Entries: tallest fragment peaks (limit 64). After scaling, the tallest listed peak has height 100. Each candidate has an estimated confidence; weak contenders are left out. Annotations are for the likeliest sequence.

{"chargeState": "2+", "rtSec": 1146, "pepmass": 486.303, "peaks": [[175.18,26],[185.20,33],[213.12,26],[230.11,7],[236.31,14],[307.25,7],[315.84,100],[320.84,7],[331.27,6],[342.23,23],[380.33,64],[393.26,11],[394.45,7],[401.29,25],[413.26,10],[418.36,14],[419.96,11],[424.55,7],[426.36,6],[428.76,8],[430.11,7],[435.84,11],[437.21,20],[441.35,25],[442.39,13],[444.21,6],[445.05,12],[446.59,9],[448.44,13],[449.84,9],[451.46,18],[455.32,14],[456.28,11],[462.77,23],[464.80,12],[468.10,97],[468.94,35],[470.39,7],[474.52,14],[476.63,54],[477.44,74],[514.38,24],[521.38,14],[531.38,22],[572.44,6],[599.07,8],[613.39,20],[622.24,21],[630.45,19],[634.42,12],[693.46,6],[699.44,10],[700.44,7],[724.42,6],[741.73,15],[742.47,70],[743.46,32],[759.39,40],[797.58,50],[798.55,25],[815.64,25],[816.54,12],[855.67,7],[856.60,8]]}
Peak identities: {"175.18": "y1", "331.27": "y2", "418.36": "y3", "531.38": "y4", "630.45": "y5", "315.84": "y5++", "759.39": "y6", "380.33": "y6++", "213.12": "b2", "342.23": "b3", "441.35": "b4", "797.58": "b7", "401.29": "y3-NH3", "514.38": "y4-NH3", "742.47": "y6-NH3", "855.67": "y7-NH3", "185.20": "a2", "613.39": "y5-NH3 or a6", "477.44": "parent-H2O++", "743.46": "y6-NH3 iso1", "798.55": "b7 iso1"}
Proposed peptide: VIEVLSRR (prob. 0.99)
Modifications: none; Monoisotopic mass: 970.5924 Da; Explained intensity: 54%; Taxon: Staphylococcus aureus; Precursor neutral mass: 970.591 Da

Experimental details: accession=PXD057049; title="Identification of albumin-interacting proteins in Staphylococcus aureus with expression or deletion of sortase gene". The sample was prepared from Staphylococcus aureus. The sample: genotype: wild type; treatment: albumin bait; extract: albumin pull-down. Digestion enzyme: trypsin. Mass spectrometer: LTQ Orbitrap Elite. Fragmentation method: CID. MS2 resolution: low (0.5 m/z tolerance).